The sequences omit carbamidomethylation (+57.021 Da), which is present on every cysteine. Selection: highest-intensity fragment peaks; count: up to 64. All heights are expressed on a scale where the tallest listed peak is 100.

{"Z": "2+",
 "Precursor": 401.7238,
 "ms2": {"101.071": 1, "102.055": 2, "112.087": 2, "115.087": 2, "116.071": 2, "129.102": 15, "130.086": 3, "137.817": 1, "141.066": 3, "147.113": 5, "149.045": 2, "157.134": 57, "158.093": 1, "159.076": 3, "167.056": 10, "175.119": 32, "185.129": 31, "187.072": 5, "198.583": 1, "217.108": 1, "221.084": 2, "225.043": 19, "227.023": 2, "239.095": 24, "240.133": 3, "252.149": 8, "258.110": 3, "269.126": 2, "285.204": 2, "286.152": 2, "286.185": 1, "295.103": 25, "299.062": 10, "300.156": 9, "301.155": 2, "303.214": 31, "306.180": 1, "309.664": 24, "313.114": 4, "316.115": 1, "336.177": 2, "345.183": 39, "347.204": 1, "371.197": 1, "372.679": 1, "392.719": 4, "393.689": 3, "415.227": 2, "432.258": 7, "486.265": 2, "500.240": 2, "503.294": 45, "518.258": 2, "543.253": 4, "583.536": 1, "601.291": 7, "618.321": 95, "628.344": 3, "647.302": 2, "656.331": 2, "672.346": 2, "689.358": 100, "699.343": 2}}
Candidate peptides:
#1 IADAEKR | 0.99
Molecular formula: C33H59N11O12
Calculated mass: 801.4345 Da
Mass error: -1.8 ppm
Share of listed intensity explained: 76%
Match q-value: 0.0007
From protein: ATP synthase subunit b (atpF, Q2STE5)
Position in protein: 76-82
Neutral mass: 801.433 Da
Peak annotations:
m/z 102.055: imm(E)
m/z 112.087: imm(R-NH3)
m/z 157.134: a2
m/z 158.093: y1-NH3
m/z 159.076: AD-CO internal
m/z 175.119: y1
m/z 185.129: b2
m/z 187.072: AD internal
m/z 252.149: y4++
m/z 258.110: ADA internal
m/z 285.204: y2-H2O
m/z 286.185: y2-NH3
m/z 300.156: b3
m/z 303.214: y2
m/z 309.664: y5++
m/z 316.115: DAE internal
m/z 336.177: y6-H2O++
m/z 345.183: y6++
m/z 371.197: b4
m/z 392.719: precursor-H2O++
m/z 415.227: y3-NH3
m/z 432.258: y3
m/z 486.265: y4-NH3
m/z 500.240: b5
m/z 503.294: y4
m/z 601.291: y5-NH3
m/z 618.321: y5
m/z 689.358: y6

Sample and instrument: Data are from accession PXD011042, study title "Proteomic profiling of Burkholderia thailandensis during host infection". Organisms in this study: Homo sapiens and Burkholderia thailandensis. Click reaction with biotin-alkyne and streptavidin enrichment; short SDS-PAGE lane cut into 10 bands, in-gel trypsin digestion; nanoLC C18 coupled to Q Exactive, data-dependent top-15, label-free spectral counting. Conditions of this sample: extract: total lysate (input); fraction: gel band 9. Protease: trypsin. Source instrument: Q Exactive.